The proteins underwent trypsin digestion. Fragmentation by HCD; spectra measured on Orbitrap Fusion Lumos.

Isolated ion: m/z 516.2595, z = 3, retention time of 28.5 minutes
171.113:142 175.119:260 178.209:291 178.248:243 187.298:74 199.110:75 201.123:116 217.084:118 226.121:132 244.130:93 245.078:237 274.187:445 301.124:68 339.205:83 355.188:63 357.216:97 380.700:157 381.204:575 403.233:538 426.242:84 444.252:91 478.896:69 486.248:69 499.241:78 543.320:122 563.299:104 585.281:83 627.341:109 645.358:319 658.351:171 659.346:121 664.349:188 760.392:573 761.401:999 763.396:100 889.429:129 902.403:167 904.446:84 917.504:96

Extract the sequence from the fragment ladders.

Precursor record: m/z 516.2595 | charge 3+ | neutral mass 1545.757 Da.

y ions in order from the C-terminus, measured from water plus a proton (19.018):
y1 175.119: +156.101 = R
y2 274.187: +99.068 = V
y3 403.233: +129.046 = E
y5 645.358: +242.125 = a gap that may be E + L/I, or K + N (this step gives no order)
y6 760.392: +115.034 = D
y7 889.429: +129.037 = E
Step from the last y ion to MH+: 657.33 = a stretch of undetermined residues

b ladder from the N-terminus, baseline proton = 1.007:
b2 244.130: +243.123 = a gap that may be D + K, or R + S (this step gives no order)
b3 357.216: +113.086 = L/I
b4 444.252: +87.036 = S
b5 543.320: +99.068 = V
b6 658.351: +115.031 = D
b8 902.403: +244.052 = a gap that may be D + E (this step gives no order)

Sequence with mass gaps: <243.123>LSVDED<242.125>EVR. I and L are not distinguished.

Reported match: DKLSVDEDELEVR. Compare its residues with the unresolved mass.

DK accounts for the 243.123 gap (calc. 243.122).
EL accounts for the 242.125 gap (calc. 242.127).
Its calculated mass is 1545.752 Da, and the precursor gives 1545.757.

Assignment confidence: 99%
Fragment matches:
  175.119 y1
  201.123 internal LS
  217.084 internal DE-CO
  226.121 b2-H2O
  244.130 b2
  245.078 internal DE
  274.187 y2
  339.205 b3-H2O
  357.216 b3
  380.700 y6(2+)
  403.233 y3
  426.242 b4-H2O
  444.252 b4
  543.320 b5
  627.341 y5-H2O
  645.358 y5
  658.351 b6
  760.392 y6
  889.429 y7
  902.403 b8